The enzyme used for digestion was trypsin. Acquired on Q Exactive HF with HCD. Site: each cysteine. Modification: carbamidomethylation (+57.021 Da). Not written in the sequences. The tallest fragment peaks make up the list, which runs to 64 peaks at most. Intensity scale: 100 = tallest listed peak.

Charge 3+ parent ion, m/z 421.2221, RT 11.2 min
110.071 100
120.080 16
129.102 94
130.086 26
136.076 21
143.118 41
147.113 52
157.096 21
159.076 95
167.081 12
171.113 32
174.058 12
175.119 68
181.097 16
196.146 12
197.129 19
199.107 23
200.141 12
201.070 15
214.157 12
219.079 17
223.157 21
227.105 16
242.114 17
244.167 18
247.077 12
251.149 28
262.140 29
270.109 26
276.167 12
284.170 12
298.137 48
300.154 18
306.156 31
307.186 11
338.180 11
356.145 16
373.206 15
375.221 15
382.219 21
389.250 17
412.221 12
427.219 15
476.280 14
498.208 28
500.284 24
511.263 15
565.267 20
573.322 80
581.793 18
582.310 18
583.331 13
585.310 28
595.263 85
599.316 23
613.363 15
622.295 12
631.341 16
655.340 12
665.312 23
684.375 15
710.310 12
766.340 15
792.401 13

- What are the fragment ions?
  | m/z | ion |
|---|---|
| 110.07 | immonium H |
| 129.10 | a2 |
| 130.09 | y1-NH3 |
| 147.11 | y1 |
| 157.10 | b2 |
| 284.17 | y2 |
| 300.15 | GLE internal |
| 581.79 | y10^2 |
| 655.34 | y5 |
| 792.40 | y6 |

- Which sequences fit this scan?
  1. VGLEAHEEIHK: 99%

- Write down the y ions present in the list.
  y1, y2, y5, y6 and y10.

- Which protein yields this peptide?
  Protein S100-A8 (S100A8, P28782), residues 78 to 88.